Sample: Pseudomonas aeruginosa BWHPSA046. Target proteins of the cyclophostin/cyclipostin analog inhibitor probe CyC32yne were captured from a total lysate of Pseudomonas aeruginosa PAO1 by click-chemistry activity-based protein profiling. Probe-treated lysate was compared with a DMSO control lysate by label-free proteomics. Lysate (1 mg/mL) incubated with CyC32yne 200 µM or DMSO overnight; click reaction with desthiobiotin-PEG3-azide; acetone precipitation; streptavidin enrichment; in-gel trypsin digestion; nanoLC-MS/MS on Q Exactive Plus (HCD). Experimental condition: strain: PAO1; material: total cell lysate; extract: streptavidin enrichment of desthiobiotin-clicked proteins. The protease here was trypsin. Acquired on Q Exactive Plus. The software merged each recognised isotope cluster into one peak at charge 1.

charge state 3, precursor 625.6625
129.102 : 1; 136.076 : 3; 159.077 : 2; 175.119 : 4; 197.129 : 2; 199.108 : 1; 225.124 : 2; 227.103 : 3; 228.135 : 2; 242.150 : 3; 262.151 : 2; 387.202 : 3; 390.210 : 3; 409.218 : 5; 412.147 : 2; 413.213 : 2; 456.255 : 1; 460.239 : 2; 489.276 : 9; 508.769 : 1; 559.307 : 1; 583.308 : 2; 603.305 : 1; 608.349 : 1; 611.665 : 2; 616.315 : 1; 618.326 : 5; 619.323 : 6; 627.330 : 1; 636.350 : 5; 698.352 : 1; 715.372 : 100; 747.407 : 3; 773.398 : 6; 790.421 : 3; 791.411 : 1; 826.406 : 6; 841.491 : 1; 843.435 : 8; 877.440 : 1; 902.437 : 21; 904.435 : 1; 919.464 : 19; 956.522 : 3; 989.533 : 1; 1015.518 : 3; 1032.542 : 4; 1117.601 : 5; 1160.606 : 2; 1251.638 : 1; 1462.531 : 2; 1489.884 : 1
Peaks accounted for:
Y immonium	136.076
y1	175.119
PE-CO internal	199.108
PE internal	227.103
VQ internal	228.135
LQ internal	242.150
y2	262.151
b6-NH3(2+)	387.202
y3	390.210
y7-H2O(2+)	413.213
b4	456.255
b7(2+)	460.239
y4	489.276
y5	618.326
b5	619.323
y6-NH3	698.352
y6	715.372
b6-NH3	773.398
b6	790.421
y7-NH3	826.406
y7	843.435
b7-NH3	902.437
b7	919.464
y8	956.522
b8-NH3	1015.518
b8	1032.542
b9	1160.606
Proposed sequence: LRADYK[Carbamyl]ELQPEVQSR
Match confidence: fairly high
Molecular formula: C80H131N25O27
Calculated monoisotopic mass: 1873.9646 Da
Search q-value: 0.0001
Precursor neutral mass: 1873.966 Da
Stretches of unproven order: L1-D4